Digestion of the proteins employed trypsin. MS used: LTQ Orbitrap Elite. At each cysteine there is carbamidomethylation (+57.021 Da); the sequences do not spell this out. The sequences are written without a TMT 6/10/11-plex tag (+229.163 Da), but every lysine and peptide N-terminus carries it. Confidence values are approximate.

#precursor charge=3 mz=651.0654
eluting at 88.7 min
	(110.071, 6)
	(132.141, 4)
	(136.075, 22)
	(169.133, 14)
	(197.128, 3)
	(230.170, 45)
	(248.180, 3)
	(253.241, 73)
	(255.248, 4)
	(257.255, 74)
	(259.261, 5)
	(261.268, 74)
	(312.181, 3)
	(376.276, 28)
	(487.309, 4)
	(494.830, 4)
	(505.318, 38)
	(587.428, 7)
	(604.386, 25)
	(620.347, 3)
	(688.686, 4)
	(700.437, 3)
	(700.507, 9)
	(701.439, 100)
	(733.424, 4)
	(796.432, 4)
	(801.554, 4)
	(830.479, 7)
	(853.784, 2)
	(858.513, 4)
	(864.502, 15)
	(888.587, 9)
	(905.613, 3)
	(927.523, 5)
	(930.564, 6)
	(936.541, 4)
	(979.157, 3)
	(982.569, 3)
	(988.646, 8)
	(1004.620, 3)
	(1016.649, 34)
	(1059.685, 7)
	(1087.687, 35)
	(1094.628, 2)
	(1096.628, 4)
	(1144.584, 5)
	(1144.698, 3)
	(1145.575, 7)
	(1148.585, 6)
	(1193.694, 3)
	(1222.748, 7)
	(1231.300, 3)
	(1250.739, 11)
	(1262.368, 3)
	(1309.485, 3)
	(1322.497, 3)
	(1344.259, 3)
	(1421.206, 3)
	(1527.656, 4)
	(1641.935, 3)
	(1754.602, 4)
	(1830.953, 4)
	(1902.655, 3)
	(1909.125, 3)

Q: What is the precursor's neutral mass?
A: Take the m/z, subtract 1.00728, multiply what remains by 3, and you get 1950.174 Da.

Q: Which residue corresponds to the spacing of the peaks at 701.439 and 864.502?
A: Observed 163.063, residue mass 163.063, matched to tyrosine (Y).

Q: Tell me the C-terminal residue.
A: It is lysine (K).

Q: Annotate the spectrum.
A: 376.276 y1, 505.318 y2, 604.386 y3, 701.439 y4, 864.502 y5, 587.428 b1, 700.507 b2, 801.554 b3, 888.587 b4, 1016.649 b5, 1087.687 b6, 1250.739 b7, 487.309 y2-H2O, 1059.685 a6, 1222.748 a7, 169.133 PV-CO internal, 197.128 PV internal, 136.075 immonium Y, 230.170 whole tag

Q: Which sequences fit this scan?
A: KLTSQAYPVEK [almost certain]

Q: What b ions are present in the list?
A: b1, b2, b3, b4, b5, b6 and b7.

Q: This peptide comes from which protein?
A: Tyrosine--tRNA ligase (MGAL_10B057028, A0A8B6CQ86), residues 340 to 350.

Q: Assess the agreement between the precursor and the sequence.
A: Expected m/z 651.0659; deviation -0.8 ppm.

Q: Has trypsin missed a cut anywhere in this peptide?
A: The sequence shows 1: after K1.